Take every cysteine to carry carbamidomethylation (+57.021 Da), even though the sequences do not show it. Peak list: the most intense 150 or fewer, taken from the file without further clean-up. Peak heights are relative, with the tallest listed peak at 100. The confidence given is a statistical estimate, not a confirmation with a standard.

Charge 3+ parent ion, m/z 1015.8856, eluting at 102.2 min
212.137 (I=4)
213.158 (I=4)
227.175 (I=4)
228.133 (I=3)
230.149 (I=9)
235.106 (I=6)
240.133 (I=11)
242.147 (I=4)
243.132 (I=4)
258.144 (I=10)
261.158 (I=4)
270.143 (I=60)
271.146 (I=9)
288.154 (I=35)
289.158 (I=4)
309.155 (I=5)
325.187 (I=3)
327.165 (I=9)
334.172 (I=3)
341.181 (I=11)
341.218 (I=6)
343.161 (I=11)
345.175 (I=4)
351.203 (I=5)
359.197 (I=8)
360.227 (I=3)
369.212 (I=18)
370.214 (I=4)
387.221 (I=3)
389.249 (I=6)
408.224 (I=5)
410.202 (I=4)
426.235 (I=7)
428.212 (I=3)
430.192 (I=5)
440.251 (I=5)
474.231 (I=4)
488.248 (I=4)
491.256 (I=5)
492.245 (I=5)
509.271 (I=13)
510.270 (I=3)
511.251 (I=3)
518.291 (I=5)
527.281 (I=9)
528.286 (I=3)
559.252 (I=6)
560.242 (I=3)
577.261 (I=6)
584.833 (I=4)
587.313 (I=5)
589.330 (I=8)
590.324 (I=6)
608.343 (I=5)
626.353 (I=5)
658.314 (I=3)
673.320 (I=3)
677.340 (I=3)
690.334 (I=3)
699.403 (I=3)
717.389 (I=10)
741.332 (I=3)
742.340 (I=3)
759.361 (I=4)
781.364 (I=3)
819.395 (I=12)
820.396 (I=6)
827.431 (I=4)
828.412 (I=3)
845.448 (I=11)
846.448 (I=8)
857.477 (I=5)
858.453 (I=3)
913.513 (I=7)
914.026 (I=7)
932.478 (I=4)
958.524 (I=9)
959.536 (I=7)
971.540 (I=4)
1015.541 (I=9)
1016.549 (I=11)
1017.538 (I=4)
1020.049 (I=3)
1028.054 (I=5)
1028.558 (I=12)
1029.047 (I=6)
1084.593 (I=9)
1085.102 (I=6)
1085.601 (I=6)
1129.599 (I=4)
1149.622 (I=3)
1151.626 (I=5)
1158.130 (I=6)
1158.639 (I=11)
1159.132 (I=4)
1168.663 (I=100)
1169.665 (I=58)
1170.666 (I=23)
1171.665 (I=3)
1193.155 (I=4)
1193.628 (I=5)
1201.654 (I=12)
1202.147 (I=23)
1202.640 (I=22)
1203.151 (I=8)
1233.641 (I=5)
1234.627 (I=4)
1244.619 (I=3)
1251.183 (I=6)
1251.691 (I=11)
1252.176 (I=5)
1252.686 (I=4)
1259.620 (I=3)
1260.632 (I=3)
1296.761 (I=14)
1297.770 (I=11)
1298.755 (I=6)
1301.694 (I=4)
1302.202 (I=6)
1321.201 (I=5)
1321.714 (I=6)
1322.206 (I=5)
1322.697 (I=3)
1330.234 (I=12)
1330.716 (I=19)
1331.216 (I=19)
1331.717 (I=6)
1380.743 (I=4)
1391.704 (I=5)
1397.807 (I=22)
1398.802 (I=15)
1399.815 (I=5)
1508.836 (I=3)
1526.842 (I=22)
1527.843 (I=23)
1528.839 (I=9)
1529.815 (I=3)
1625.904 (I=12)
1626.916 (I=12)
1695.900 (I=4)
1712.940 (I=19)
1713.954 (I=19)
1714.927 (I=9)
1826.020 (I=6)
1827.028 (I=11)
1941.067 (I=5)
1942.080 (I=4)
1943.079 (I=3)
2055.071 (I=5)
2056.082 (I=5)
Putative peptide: SVTVGTVSFLNDLSVETKPLLQQAETLR, firm
Modified residues: none
Calculated mass: 3044.6394 Da
Precursor error: -1.4 ppm
Matched intensity: 72%
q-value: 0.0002
From protein: P-type copper-exporting ATPase (actP, A0A0K2GE73)
Protein positions: 664-691
Protein's organism: Nitrospira moscoviensis
Neutral mass: 3044.635 Da
Peak assignments:
m/z 212.137: int. TK-H2O
m/z 227.175: int. LL
m/z 228.133: int. LN
m/z 230.149: int. TK
m/z 235.106: int. SF
m/z 240.133: int. TVG-H2O
m/z 242.147: int. LQ
m/z 258.144: int. TVG
m/z 261.158: int. FL
m/z 270.143: b3-H2O
m/z 271.146: b3-H2O isotope
m/z 288.154: b3
m/z 289.158: b3 isotope
m/z 343.161: int. LND
m/z 345.175: int. GTVS
m/z 359.197: y6++
m/z 369.212: b4-H2O
m/z 370.214: b4-H2O isotope
m/z 387.221: b4
m/z 389.249: y3
m/z 426.235: b5-H2O
m/z 430.192: int. NDLS
m/z 518.291: y4
m/z 527.281: b6-H2O
m/z 528.286: b6-H2O isotope
m/z 584.833: y10++
m/z 589.330: y5
m/z 626.353: b7-H2O
m/z 699.403: y12++
m/z 717.389: y6
m/z 827.431: y7-H2O
m/z 828.412: y7-NH3
m/z 845.448: y7
m/z 846.448: y7 isotope
m/z 913.513: y16++
m/z 958.524: y8
m/z 959.536: y8 isotope
m/z 1028.054: y18++
m/z 1084.593: y19++
m/z 1085.102: y19++ isotope
m/z 1085.601: y19++ 2nd isotope
m/z 1149.622: y20-NH3++
m/z 1151.626: y10-NH3
m/z 1158.130: y20++
m/z 1158.639: y20++ isotope
m/z 1159.132: y20++ 2nd isotope
m/z 1168.663: y10
m/z 1169.665: y10 isotope
m/z 1170.666: y10 2nd isotope
m/z 1171.665: y10 3rd isotope
m/z 1193.155: y21-NH3++
m/z 1201.654: y21++
m/z 1202.147: y21++ isotope
m/z 1202.640: y21++ 2nd isotope
m/z 1203.151: y21++ 3rd isotope
m/z 1251.183: y22++
m/z 1251.691: y22++ isotope
m/z 1296.761: y11
m/z 1297.770: y11 isotope
m/z 1301.694: y23++
m/z 1302.202: y23++ isotope
m/z 1321.201: y24-H2O++
m/z 1321.714: y24-H2O++ isotope
m/z 1322.206: y24-H2O++ 2nd isotope
m/z 1322.697: y24-H2O++ 3rd isotope
m/z 1330.234: y24++
m/z 1397.807: y12
m/z 1398.802: y12 isotope
m/z 1399.815: y12 2nd isotope
m/z 1508.836: y13-H2O
m/z 1526.842: y13
m/z 1527.843: y13 isotope
m/z 1528.839: y13 2nd isotope
m/z 1625.904: y14
m/z 1626.916: y14 isotope
m/z 1695.900: y15-NH3
m/z 1712.940: y15
m/z 1713.954: y15 isotope
m/z 1826.020: y16
m/z 1827.028: y16 isotope
m/z 1941.067: y17
m/z 1942.080: y17 isotope
m/z 1943.079: y17 2nd isotope
m/z 2055.071: y18
m/z 2056.082: y18 isotope

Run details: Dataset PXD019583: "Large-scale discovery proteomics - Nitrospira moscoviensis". Species sampled: Nitrospira moscoviensis. Sample details: run type: fraction series; strain: M-1; genome: NZ_CP011801.1; material: cells; medium: NOB mineral salts medium with nitrite; setting: membrane bioreactor, steady state; extract: soluble protein fraction, high pH reversed-phase fractionated; fraction: high pH fraction 7. The digest was prepared with trypsin. Spectra from Q Exactive.